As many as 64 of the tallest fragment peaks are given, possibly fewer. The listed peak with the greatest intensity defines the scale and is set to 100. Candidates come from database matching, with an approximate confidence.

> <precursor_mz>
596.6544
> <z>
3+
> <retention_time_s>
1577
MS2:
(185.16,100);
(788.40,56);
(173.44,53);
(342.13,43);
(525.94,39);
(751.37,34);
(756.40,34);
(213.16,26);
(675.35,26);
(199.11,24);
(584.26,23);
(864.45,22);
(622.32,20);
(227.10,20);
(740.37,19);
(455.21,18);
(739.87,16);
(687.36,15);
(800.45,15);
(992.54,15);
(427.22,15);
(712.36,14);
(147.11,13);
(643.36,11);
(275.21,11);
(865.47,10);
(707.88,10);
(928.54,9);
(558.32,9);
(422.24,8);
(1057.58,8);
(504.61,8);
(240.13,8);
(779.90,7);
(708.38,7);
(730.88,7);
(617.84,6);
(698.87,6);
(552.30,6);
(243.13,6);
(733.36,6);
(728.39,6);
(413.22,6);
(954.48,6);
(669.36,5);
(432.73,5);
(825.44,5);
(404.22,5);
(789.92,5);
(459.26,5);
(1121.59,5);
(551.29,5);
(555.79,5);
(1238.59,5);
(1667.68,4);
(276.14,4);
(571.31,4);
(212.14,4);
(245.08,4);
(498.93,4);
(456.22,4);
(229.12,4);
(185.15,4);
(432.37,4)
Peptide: LVPEDLEKIEAEM(ox)KK (0.99)
Modifications: oxidation on M13 | Formula: C78H134N18O27S | Monoisotopic mass: 1786.9387 Da | Precursor mass error: +1.5 ppm | Explained intensity: 76% | Backbone bonds with an ion: 12 of 14 | Species: Clostridioides difficile | Precursor neutral mass: 1786.941 Da | Order not fixed by the main ion series: L1-V2, A11-E12
Matched peaks:
y1	147.11
y2	275.21
y3	422.24
y5	622.32
y6	751.37
y7	864.45
y7++	432.73
y8	992.54
y9	1121.59
y10++	617.84
y11++	675.35
y12++	739.87
y13++	788.40
y13+++	525.94
b2	213.16
y5-CH4SO	558.32
y6-CH4SO	687.36
y6-H2O	733.36
y7-CH4SO	800.45
y8-CH4SO	928.54
y11-CH4SO++	643.36
y12-H2O++	730.88
y13-CH4SO++	756.40
a2	185.16
internal-PE-CO	199.11
internal-PE	227.10
internal-DL	229.12
internal-LE	243.13
internal-ED	245.08
internal-M(ox)K	276.14
internal-PED	342.13
internal-PEDL	455.21
internal-PEDLE	584.26
internal-PEDLEK	712.36
y12++ M+1	740.37

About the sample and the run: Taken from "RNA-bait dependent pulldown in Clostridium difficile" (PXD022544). organism=Clostridioides difficile 630. Experimental condition: strain: 630; material: cell lysate; extract: RNA-bait pull-down eluate (streptavidin beads). The digest was prepared with trypsin. These are HCD spectra acquired on Orbitrap Fusion.